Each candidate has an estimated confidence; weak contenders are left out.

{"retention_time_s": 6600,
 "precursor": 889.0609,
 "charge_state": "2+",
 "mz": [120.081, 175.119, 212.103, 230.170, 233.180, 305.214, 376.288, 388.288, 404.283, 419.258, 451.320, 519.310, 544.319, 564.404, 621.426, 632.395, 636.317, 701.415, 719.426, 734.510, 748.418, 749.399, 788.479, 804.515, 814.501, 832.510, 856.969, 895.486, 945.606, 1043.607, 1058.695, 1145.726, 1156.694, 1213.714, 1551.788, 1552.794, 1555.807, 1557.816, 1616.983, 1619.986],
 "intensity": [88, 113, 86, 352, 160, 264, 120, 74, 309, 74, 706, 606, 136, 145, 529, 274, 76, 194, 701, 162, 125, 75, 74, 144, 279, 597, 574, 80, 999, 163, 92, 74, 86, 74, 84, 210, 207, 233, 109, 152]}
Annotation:
ion	m/z
y1	451.32
y2	564.40
y3	621.43
y4	734.51
y6	945.61
y7	1058.70
y8	1145.73
b1	404.28
b2	519.31
b3	632.40
b4	719.43
b5	832.51
b7	1043.61
b8	1156.69
b9	1213.71
b4-18	701.42
b5-18	814.50
a1	376.29
a5	804.52
int(PN)	212.10
tag ion	305.21
Peptide call: [TMTpro]-VDLSLPNIGIK[TMTpro] (0.99)
Mass error: +3.7 ppm
Matched intensity: 69%
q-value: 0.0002
Source protein: Mevalonate kinase (MVK, Q03426)
Residues: 49-59
Measured neutral mass: 1776.107 Da
Order taken from the database: P6-N7

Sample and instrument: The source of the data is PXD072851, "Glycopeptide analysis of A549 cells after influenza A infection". Protein cleavage by trypsin. Fragmentation type: HCD.